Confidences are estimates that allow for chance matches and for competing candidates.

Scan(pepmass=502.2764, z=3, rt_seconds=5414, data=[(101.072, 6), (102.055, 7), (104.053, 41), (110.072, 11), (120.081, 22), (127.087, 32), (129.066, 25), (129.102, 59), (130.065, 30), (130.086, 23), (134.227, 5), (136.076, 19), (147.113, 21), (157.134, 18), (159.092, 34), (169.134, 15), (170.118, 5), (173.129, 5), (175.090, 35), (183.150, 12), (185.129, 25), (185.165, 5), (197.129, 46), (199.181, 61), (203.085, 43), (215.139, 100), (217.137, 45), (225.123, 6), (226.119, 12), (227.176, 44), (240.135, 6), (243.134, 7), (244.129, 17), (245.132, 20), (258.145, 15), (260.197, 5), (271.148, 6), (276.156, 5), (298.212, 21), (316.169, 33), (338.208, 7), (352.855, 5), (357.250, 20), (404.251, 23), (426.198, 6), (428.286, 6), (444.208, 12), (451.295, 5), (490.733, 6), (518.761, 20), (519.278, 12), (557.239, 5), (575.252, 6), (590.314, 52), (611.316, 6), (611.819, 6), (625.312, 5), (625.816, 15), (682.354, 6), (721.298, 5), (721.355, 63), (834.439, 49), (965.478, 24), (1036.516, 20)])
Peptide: EILLAMLMADKEK (confidence 99%)
Mods: none
Formula: C66H117N15O20S2
Precursor mass error: +2.2 ppm
From protein: Calmodulin-like protein 4 (Calml4, Q91WQ9)
Residues: 85-97
Taxon: Mus musculus
Observed mass: 1503.807 Da
Order not shown by the fragments: E1-I2
Matched peaks:
ion	m/z
a2	215.14
y6	721.36
y1-18	129.10
y5	590.31
y7	834.44
immonium M	104.05
int LAM	316.17
y8	965.48
y3	404.25
y1-17	130.09
int LLA	298.21
y1	147.11
y9^2	518.76
y9	1036.52
y2-18	258.15
int ADKE	444.21
y4	519.28
b3-18	338.21
b2	243.13
a1	102.06
b2-18	225.12
y2	276.16
b4-18	451.30

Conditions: Organism: Mus musculus. The sample: fraction: SAX fraction pH 3. Protease: trypsin. Peptides were fragmented with HCD.